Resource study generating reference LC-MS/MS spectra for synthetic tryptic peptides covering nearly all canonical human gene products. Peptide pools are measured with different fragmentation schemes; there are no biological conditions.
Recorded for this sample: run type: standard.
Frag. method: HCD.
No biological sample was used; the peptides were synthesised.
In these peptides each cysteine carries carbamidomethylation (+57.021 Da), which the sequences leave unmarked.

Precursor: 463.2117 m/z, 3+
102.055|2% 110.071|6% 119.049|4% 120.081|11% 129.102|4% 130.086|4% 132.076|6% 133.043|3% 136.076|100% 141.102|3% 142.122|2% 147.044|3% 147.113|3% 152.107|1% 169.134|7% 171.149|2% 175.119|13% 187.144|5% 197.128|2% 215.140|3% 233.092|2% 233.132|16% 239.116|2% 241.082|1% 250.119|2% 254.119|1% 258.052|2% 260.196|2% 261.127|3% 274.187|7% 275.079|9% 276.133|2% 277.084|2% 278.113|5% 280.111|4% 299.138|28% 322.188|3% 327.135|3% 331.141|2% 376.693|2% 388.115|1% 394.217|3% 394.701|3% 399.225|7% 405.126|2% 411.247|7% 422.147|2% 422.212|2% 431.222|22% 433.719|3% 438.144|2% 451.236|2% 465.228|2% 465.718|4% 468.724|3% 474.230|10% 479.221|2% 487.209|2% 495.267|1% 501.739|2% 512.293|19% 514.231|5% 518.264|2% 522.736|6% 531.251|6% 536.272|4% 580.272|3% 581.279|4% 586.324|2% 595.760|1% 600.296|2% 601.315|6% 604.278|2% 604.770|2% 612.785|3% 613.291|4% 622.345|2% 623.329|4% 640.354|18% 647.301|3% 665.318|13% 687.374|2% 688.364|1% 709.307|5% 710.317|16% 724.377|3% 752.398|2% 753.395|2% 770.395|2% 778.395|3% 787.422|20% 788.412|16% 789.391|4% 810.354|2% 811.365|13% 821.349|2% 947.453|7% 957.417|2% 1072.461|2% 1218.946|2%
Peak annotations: 175.119 [y(1) +R] | 274.187 [y(2) +V] | 411.247 [y(3) +H] | 512.293 [y(4) +T] | 640.354 [y(5) +Q] | 787.422 [y(6) +F] | 394.217 [y(6)^2] | 947.453 [y(7) +C] | 474.230 [y(7)^2] | 531.251 [y(8)^2 +N] | 612.785 [y(9)^2 +Y] | 327.135 [b(2) +YY] | 495.267 [y(4)-NH3] | 622.345 [y(5)-H2O] | 623.329 [y(5)-NH3] | 770.395 [y(6)-NH3] | 465.228 [y(7)-H2O^2] | 465.718 [y(7)-NH3^2] | 522.736 [y(8)-NH3^2] | 299.138 [a(2)] | 239.116 [internal TH] | 250.119 [internal YN-CO] | 275.079 [internal NC] | 276.133 [internal FQ] | 278.113 [internal YN] | 422.147 [internal NCF] | 438.144 [internal YNC] | 110.071 [immonium H] | 120.081 [immonium F] | 133.043 [immonium C(cam)] | 136.076 [immonium Y] | 613.291 [y(9)^2 isotope]
Candidate: YYNCFQTHVR
Posterior probability: 99%
PTMs: only the fixed ones | Formula: C62H86N18O17S | Theoretical neutral mass: 1386.6139 Da | Precursor mass error: -0.5 ppm | Bonds covered: 9 of 9 | Measured neutral mass: 1386.613 Da